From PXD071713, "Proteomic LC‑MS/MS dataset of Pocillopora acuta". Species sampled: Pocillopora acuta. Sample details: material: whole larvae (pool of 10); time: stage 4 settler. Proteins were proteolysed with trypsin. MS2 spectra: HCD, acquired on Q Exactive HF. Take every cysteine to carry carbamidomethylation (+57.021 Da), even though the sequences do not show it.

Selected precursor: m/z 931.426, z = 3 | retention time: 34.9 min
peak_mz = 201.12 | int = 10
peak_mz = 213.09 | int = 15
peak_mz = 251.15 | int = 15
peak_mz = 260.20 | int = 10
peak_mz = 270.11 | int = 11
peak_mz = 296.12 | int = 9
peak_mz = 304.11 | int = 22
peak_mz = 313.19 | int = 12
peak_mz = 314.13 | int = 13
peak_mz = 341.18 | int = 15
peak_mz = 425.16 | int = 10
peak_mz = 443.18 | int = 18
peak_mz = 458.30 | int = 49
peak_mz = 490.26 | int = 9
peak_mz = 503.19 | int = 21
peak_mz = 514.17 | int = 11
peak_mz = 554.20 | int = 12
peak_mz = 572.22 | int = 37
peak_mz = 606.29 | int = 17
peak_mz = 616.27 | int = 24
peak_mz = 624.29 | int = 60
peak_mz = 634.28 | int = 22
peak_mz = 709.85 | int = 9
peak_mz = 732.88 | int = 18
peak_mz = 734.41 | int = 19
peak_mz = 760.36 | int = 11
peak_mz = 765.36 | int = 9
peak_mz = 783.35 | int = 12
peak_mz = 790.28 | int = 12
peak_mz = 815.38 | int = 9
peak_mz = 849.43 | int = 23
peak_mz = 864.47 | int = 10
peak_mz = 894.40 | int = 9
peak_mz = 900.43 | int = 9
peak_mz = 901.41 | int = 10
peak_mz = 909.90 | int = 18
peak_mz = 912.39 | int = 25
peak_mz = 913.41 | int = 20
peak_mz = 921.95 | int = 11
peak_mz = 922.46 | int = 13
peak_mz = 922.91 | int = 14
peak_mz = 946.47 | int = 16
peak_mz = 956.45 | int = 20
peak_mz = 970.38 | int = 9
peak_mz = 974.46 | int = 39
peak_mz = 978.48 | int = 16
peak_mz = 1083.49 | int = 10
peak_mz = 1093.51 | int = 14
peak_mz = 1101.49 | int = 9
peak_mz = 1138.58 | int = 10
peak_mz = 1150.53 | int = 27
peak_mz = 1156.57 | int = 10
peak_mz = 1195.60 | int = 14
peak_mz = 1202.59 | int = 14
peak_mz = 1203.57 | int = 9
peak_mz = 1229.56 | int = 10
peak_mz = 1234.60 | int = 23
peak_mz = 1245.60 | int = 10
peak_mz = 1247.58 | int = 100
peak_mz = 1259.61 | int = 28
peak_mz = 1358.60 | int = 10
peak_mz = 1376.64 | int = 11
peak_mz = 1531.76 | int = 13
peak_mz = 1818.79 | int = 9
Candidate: EGGYGGLPSGVPDTEEPGDEDFEPTIK - highly likely, 90%
Molecular formula: C121H178N28O48
Monoisotopic mass: 2791.2348 Da
Share of listed intensity explained: 58%
Matched peaks: 213.09 int. PD, 260.20 y2+, 270.11 int. PGD, 296.12 int. PDT-H2O, 314.13 int. PDT, 341.18 int. PSGV, 443.18 int. PDTE, 458.30 y4+, 503.19 b6-H2O+, 572.22 int. PDTEE, 606.29 a7+, 616.27 b7-H2O+, 624.29 y11++, 634.28 b7+, 734.41 y6+, 849.43 y7+, 909.90 y16++, 946.47 a11+, 956.45 b11-H2O+, 974.46 b11+, 978.48 y8+, 1093.51 y9+, 1150.53 y10+, 1229.56 y11-H2O+, 1247.58 y11+, 1358.60 y12-H2O+, 1818.79 y16+